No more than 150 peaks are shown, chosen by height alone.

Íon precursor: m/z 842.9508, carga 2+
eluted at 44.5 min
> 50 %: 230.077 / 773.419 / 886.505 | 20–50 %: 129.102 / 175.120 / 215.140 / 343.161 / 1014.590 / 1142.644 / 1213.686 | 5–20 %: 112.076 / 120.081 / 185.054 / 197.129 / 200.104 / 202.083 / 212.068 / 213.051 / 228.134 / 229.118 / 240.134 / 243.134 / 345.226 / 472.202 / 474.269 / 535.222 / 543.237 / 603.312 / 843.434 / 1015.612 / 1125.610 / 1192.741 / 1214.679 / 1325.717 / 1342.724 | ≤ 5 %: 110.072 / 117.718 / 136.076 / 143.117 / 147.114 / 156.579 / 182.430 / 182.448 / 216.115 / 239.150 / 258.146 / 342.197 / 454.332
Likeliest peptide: DNLEAQKIGLEEAVR [0.99]
Precursor error: +4.7 ppm | Bonds covered: 11 of 14
Ions assigned:
- y1, 175.120
- int(AQ), 200.104
- a2, 202.083
- b2-H2O, 212.068
- b2-NH3, 213.051
- int(LE-CO), 215.140
- int(NL), 228.134
- b2, 230.077
- int(LE), 243.134
- b3, 343.161
- y3, 345.226
- b4, 472.202
- y4, 474.269
- b5, 543.237
- y5, 603.312
- y7, 773.419
- y8, 886.505
- y9, 1014.590
- y10-NH3, 1125.610
- y10, 1142.644
- y11, 1213.686
- y12-NH3, 1325.717
- y12, 1342.724

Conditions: Sample details: material: cell pellet. Peptides were produced with trypsin as the protease. The mass spectrometer was Q Exactive.